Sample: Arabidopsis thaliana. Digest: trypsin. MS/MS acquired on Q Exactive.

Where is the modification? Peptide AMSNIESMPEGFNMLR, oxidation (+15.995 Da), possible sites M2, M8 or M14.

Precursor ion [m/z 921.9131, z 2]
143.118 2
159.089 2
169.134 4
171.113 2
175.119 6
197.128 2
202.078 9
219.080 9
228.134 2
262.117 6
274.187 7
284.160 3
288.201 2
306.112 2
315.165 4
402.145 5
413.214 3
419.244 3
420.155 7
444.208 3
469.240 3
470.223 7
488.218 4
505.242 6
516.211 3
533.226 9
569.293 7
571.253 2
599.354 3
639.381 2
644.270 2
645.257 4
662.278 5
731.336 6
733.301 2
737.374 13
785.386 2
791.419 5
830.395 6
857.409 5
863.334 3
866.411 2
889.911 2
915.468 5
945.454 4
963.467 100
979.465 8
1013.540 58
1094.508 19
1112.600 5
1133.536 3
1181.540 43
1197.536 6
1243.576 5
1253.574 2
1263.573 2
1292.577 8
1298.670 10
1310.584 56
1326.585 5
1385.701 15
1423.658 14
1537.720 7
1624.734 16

The modification is on M2: AM(ox)SNIESMPEGFNMLR. M2 accounts for y9 at 1094.508, y10 at 1181.540 and y11 at 1310.584, which M8 cannot do. y8 at 963.467, y10 at 1181.540 and y11 at 1310.584 can be matched with the modification on M2, but not with it on M14.

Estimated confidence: firm
Peaks accounted for: 175.119 y1, 219.080 b2, 228.134 internal-NI, 262.117 internal-FN, 288.201 y2, 306.112 b3, 315.165 internal-SNI, 402.145 b4-H2O, 419.244 y3, 420.155 b4, 444.208 internal-SNIE, 469.240 b5-CH4SO, 516.211 b5-NH3, 644.270 b6-H2O, 645.257 b6-NH3, 662.278 b6, 737.374 y6, 863.334 b8-NH3, 866.411 y7, 889.911 p-CH4SO^2+, 945.454 y8-H2O, 963.467 y8, 1094.508 y9, 1181.540 y10, 1292.577 y11-H2O, 1310.584 y11, 1423.658 y12, 1537.720 y13, 1624.734 y14